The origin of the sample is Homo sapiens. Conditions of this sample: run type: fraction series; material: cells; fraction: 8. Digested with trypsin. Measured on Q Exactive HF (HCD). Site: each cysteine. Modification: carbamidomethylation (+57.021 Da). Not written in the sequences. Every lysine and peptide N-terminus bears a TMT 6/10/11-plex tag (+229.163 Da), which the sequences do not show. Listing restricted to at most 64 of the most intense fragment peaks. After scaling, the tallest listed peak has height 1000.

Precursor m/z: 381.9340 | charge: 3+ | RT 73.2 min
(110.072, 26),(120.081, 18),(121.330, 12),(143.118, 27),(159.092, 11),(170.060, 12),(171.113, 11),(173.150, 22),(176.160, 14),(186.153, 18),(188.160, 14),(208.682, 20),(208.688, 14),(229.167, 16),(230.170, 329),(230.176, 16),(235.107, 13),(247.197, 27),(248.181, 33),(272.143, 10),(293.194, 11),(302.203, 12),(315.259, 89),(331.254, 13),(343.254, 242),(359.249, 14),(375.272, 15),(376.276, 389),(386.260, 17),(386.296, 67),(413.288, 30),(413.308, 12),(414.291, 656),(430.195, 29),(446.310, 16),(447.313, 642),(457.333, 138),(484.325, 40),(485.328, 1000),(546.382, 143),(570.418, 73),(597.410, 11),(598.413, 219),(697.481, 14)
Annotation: 376.28 (y1 +K) | 447.31 (y2 +A) | 546.38 (y3 +V) | 343.25 (b1 +L) | 414.29 (b2 +A) | 485.33 (b3 +A) | 598.41 (b4 +I) | 697.48 (b5 +V) | 359.25 (y1-NH3) | 315.26 (a1) | 386.30 (a2) | 457.33 (a3) | 570.42 (a4) | 143.12 (int(VA-CO)) | 171.11 (int(VA)) | 230.17 (tag ion)
Putative peptide: LAAIVAK
Match confidence: near certain
Elemental formula: C48[13C]8H100N10[15N]2O12
Precursor mass error: +0.8 ppm
Explained intensity: 89%
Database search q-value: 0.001
Source protein: Large ribosomal subunit protein uL13 (RPL13A, P40429)
Protein positions: 19-25
Protein's organism: Homo sapiens
Order not fixed by the main ion series: none